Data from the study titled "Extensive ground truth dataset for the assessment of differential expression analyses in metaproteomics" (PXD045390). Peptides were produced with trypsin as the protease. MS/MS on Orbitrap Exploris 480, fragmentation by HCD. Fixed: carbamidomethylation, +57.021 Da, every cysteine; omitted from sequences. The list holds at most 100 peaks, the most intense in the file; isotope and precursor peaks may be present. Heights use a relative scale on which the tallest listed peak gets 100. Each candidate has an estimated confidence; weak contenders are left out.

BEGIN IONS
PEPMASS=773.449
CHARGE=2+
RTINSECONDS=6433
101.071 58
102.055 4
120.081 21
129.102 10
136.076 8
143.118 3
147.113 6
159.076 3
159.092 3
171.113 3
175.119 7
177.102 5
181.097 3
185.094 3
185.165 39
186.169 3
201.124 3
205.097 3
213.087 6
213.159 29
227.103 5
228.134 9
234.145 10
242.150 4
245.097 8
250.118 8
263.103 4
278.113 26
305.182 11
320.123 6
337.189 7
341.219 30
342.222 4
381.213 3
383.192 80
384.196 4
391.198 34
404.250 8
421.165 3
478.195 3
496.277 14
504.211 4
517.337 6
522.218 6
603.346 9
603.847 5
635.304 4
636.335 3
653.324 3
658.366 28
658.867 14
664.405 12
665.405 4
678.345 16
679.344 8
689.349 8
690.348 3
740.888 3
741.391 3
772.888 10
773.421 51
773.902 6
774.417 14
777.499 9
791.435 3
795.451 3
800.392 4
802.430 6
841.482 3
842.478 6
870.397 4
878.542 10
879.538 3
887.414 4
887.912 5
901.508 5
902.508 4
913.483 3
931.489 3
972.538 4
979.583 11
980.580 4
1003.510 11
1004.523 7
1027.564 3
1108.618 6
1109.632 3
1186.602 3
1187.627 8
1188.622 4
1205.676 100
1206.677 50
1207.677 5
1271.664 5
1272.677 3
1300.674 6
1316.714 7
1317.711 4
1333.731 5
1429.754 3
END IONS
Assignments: 147.113 (y1), 234.145 (y2), 305.182 (y3), 404.250 (y4), 517.337 (y5), 664.405 (y6), 777.499 (y7), 878.542 (y8), 979.583 (y9), 1108.618 (y10), 1205.676 (y11), 603.346 (y11^2), 1333.731 (y12), 213.159 (b2), 341.219 (b3), 129.102 (y1-H2O), 1316.714 (y12-NH3), 658.366 (y12-H2O^2), 185.165 (a2), 143.118 (int VA-CO), 159.076 (int AS), 171.113 (int VA), 227.103 (int PE), 228.134 (int VQ), 689.349 (int PETTLF), 101.071 (imm Q), 102.055 (imm E), 120.081 (imm F), 186.169 (a2 isotope), 342.222 (b3 isotope), 603.847 (y11^2 isotope), 658.867 (y12-H2O^2 isotope), 665.405 (y6 isotope), 690.348 (int PETTLF isotope), 879.538 (y8 isotope), 980.580 (y9 isotope), 1206.677 (y11 isotope), 1207.677 (y11 2nd isotope), 1317.711 (y12-NH3 isotope)
Interpretation: LVQPETTLFIVASK [99%]
Theoretical neutral mass: 1544.8814 Da
Neutral mass: 1544.883 Da
Order taken from the database: L1-V2